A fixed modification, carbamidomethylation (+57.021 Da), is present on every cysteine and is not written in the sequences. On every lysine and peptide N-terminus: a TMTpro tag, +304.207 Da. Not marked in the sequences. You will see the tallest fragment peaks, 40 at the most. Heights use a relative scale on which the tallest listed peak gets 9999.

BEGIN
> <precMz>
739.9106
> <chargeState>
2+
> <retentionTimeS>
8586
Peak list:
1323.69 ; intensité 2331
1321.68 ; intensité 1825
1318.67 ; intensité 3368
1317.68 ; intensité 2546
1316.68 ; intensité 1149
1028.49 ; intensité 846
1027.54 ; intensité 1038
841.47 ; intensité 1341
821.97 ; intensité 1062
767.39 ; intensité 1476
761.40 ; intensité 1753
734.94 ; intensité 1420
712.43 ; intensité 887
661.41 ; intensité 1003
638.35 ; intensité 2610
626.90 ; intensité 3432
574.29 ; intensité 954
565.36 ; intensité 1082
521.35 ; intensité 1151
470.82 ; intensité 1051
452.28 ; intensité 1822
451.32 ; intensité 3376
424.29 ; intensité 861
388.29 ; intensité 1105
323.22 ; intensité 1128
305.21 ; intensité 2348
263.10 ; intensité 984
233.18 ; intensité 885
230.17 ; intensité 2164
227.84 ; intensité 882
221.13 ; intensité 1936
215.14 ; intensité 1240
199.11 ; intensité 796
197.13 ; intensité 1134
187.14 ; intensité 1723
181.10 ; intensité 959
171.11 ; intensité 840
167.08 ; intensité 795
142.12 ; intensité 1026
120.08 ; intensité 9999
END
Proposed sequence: FADEFNK - near certain
PTMs: only the fixed ones; Precursor mass error: +0.3 ppm; Cleavages seen: 5 of 6; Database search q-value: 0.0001; Neutral mass: 1477.807 Da; Order not fixed by the main ion series: A2-D3
Peak annotations: 120.08 F immonium, 305.21 whole tag, 424.29 a1, 451.32 y1, 452.28 b1, 565.36 y2, 638.35 b3, 712.43 y3, 767.39 b4, 841.47 y4, 1027.54 y6, 1028.49 b6

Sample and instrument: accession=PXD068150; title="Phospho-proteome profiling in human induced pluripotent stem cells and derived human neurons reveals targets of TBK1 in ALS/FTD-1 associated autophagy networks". organism=Homo sapiens. Sample conditions: method: TMTpro 18-plex, Orbitrap HCD MS2. The digest was prepared with trypsin. The technique used to fragment the peptides was HCD.